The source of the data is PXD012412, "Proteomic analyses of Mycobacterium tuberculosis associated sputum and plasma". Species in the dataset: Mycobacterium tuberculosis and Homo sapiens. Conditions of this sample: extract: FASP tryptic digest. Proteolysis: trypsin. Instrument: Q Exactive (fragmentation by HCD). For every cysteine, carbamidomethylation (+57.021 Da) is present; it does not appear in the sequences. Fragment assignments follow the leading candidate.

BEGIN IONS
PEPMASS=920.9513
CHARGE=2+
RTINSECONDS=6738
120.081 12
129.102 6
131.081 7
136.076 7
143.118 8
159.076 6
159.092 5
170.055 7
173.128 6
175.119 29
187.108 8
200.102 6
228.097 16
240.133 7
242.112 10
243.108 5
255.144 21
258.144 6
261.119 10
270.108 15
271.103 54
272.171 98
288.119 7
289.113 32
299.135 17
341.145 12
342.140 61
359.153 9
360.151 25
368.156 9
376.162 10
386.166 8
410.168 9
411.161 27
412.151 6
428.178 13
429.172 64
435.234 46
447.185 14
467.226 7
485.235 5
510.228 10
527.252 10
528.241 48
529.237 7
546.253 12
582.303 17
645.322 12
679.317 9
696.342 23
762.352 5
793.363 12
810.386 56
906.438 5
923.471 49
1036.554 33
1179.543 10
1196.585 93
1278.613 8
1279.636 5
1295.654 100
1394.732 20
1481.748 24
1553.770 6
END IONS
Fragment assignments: 175.119 (y1); 272.171 (y2); 435.234 (y3); 582.303 (y4); 696.342 (y5); 810.386 (y6); 923.471 (y7); 1036.554 (y8); 1196.585 (y9); 1295.654 (y10); 1394.732 (y11); 1481.748 (y12); 289.113 (b3); 360.151 (b4); 447.185 (b5); 546.253 (b6); 645.322 (b7); 255.144 (y2-17); 679.317 (y5-17); 793.363 (y6-17); 906.438 (y7-17); 170.055 (b2-18); 271.103 (b3-18); 342.140 (b4-18); 429.172 (b5-18); 528.241 (b6-18); 261.119 (a3); 131.081 (int GT-28); 159.076 (int GT); 187.108 (int SV); 240.133 (int ASV-18); 258.144 (int ASV); 376.162 (int NNF); 120.081 (imm(F)); 136.076 (imm(Y))
Possible sequences: {"[Carbamyl]-SGTASVVCLLNNFYPR": "strong, 90%"}
Elemental formula: C80H125N23O25S
Monoisotopic mass: 1839.8938 Da
Backbone bonds with an ion: 13 of 15
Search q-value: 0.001
Precursor neutral mass: 1839.888 Da